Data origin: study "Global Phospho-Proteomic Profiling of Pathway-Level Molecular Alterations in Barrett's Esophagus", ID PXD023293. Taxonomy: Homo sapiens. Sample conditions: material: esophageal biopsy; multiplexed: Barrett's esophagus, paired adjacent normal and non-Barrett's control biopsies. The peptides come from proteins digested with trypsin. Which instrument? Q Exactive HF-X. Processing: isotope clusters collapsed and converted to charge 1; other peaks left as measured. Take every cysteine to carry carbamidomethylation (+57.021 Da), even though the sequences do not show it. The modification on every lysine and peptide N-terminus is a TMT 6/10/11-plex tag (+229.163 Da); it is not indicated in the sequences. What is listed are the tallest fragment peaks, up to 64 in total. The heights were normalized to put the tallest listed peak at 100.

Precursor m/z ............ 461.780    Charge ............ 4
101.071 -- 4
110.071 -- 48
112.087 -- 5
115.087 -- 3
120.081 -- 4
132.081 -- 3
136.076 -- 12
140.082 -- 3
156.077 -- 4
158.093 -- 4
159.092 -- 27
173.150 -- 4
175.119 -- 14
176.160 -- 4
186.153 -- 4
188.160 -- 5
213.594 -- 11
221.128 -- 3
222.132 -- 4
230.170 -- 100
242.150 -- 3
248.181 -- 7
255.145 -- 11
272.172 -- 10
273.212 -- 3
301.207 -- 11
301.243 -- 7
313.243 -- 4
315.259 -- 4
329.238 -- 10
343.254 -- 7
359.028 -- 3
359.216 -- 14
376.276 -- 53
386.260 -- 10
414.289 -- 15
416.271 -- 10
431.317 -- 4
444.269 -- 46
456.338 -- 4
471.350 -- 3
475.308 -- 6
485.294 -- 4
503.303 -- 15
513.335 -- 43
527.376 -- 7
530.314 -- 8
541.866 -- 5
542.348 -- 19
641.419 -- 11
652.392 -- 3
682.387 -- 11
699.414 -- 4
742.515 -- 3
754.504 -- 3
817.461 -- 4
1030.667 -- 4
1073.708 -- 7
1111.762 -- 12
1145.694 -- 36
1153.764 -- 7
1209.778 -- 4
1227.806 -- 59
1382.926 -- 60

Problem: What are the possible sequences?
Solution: VSSLGKDWHK, 99%

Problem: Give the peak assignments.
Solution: {"y1": 376.276, "y2": 513.335, "y3": 699.414, "b1": 329.238, "b2": 416.271, "b3": 503.303, "b6": 1030.667, "b7": 1145.694, "y3-17": 682.387, "b3-18": 485.294, "a1": 301.243, "a3": 475.308, "int GKD": 530.314, "imm H": 110.071, "imm W": 159.092, "tag ion": 230.170}

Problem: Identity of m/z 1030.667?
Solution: m/z 1030.667 is identified as b6, representing the first 6 residues (VSSLGK), charge 1+.

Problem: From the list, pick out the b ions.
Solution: b1, b2, b3, b6 and b7.